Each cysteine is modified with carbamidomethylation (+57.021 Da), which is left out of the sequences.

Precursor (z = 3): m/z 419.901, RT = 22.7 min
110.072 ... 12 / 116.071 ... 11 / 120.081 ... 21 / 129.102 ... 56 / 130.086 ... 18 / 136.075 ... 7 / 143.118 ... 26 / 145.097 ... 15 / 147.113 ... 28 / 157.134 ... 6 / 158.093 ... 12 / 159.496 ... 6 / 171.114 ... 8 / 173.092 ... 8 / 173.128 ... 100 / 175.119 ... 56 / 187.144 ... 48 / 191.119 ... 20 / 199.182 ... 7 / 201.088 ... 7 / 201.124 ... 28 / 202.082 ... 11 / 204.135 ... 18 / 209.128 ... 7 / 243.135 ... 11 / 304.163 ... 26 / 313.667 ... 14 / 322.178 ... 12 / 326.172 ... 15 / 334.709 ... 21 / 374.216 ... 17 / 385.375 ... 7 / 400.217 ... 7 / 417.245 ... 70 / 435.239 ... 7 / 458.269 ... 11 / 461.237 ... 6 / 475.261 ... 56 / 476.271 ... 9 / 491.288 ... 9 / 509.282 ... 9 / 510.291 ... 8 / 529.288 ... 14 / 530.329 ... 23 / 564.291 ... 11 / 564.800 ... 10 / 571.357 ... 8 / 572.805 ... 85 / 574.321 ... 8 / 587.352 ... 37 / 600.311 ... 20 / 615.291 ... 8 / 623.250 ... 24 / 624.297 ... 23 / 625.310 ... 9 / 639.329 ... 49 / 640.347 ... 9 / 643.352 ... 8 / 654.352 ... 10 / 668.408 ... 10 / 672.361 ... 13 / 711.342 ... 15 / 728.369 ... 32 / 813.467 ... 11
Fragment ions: 173.128: a2; 572.805: y10^2; 417.245: y3; 175.119: y1; 587.352: y5; 728.369: b7; 201.124: b2; 304.163: y2; 143.118: internal GL-CO; 530.329: y4; 600.311: b5; 711.342: b7-NH3; 529.288: y9^2; 158.093: y1-NH3; 243.135: internal LE; 564.291: y10-NH3^2; 171.114: internal GL; 400.217: y3-NH3; 209.128: y3^2
Ranked matches:
  LSRENAGLLER, firm, 99%
Monoisotopic mass: 1256.6837 Da
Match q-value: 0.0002
Protein: IQ motif and Sec7 domain 1 (Iqsec1, A0A1D5RM83)
Organism: Mus musculus

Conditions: The study covers Homo sapiens and Mus musculus. The sample: strain: C57BL/6; material: cerebellum; genotype: Sacs knockout; extract: whole tissue lysate (8 M urea); method: Orbitrap Exploris 480. The peptides result from digestion with trypsin. Tandem mass spectra were obtained by HCD.